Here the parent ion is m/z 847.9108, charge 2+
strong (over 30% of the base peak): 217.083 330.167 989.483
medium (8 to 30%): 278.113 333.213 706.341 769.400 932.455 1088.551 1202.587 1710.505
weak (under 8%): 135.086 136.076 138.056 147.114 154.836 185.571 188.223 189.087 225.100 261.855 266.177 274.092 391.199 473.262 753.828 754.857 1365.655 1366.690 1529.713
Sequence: SEIYNVGYNQGHSVK, 99%
Formula: C74H111N21O25 | Calculated mass: 1693.8060 Da | Precursor error: +0.6 ppm | Share of listed intensity explained: 79% | Backbone bonds with an ion: 9 of 14 | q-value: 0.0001 | Measured neutral mass: 1693.807 Da
Interpreted peaks: Imm-Y at 136.076, y(1) at 147.114, a(2) at 189.087, b(2) at 217.083, int(HS) at 225.100, int(YN) at 278.113, b(3) at 330.167, y(3) at 333.213, int(IYN) at 391.199, b(6) at 706.341, y(7) at 769.400, y(8) at 932.455, y(9) at 989.483, y(10) at 1088.551, y(11) at 1202.587, y(12) at 1365.655

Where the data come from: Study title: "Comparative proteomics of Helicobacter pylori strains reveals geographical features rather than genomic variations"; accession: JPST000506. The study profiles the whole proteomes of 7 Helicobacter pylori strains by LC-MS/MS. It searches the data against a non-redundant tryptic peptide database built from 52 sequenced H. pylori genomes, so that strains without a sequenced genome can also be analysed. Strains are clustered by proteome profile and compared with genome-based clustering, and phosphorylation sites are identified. Sample details: organism: Helicobacter pylori. The digesting enzyme was trypsin.